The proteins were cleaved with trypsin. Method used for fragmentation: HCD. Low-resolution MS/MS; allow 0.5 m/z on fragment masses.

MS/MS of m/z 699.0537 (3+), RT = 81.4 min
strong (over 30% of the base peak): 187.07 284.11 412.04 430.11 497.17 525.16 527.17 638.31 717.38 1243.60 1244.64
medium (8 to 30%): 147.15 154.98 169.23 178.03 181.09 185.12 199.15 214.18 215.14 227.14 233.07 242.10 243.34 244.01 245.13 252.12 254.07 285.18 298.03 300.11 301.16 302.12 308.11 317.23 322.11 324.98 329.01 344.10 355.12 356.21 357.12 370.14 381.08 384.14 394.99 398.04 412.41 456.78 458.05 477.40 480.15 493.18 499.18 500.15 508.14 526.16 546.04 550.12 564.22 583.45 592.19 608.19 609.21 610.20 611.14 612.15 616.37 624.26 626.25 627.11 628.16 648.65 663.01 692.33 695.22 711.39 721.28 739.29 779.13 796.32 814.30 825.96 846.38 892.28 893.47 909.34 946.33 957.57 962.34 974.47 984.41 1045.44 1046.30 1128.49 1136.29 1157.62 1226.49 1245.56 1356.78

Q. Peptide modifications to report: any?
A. None.

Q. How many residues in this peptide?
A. It contains 19 residues.

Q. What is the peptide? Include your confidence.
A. TLPADQIIPTAQETWLGLK
Confidence in the match: confident

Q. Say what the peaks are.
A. 412.04 = y4-H2O, 187.07 = a2, 284.11 = a3, 1243.60 = y11, 1244.64 = y11 isotope, 717.38 = y6, 430.11 = y4, 242.10 = y2-H2O, 317.23 = y3, 147.15 = y1, 721.28 = b7-H2O, 846.38 = y7, 608.19 = b6-H2O, 616.37 = y5, 215.14 = b2, 739.29 = b7, 1045.44 = y9, 1356.78 = y12, 974.47 = y8, 480.15 = b5-H2O, 626.25 = b6, 1046.30 = y9 isotope

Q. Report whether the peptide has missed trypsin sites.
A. Missed sites: 0.

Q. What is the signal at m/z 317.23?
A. The peak at m/z 317.23 is the ion y3, which here means the last 3 residues (GLK), charge 1+.

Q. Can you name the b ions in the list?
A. b2, b6 and b7.

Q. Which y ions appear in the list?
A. y1, y3, y4, y5, y6, y7, y8, y9, y11 and y12.